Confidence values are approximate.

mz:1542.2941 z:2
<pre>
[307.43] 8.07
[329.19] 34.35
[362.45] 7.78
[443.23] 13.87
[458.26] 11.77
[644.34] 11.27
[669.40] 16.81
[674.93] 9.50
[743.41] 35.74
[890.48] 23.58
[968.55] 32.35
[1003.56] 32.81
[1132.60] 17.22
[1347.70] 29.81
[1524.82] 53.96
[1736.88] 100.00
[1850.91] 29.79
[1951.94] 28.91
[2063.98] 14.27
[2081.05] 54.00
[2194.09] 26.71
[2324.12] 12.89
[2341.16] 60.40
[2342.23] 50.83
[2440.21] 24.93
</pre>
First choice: TKDLWVFIETNPDGSAQNVGLELLNPGR
Est. probability: 0.90
PTMs: none
Calculated mass: 3082.5724 Da
Mass error: +0.4 ppm
Explained intensity: 86%
Cleavages seen: 13 of 27
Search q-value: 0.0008
Protein match: Electron transfer flavoprotein FAD-binding domain protein (etfA, E6MI07)
Residues: 5-32
Measured neutral mass: 3082.574 Da
Stretches of unproven order: T1-L4, P12-D13, G14-V19, G20-E22, P26-R28
Explained peaks: 329.19 y3, 443.23 y4, 458.26 b4, 644.34 b5, 669.40 y6, 743.41 b6, 890.48 b7, 968.55 y9, 1003.56 b8, 1132.60 b9, 1347.70 b11, 1524.82 y15, 1736.88 y17, 1850.91 y18, 2063.98 y20-NH3, 2081.05 y20, 2194.09 y21, 2324.12 y22-NH3, 2341.16 y22, 2440.21 y23

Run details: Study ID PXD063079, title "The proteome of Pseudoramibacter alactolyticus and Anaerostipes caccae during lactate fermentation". Organisms in this study: Anaerostipes caccae and Pseudoramibacter alactolyticus. Sample conditions: material: cells; time: mid-exponential phase. The protease here was trypsin. The instrument in this experiment was Q Exactive; ions were fragmented by HCD.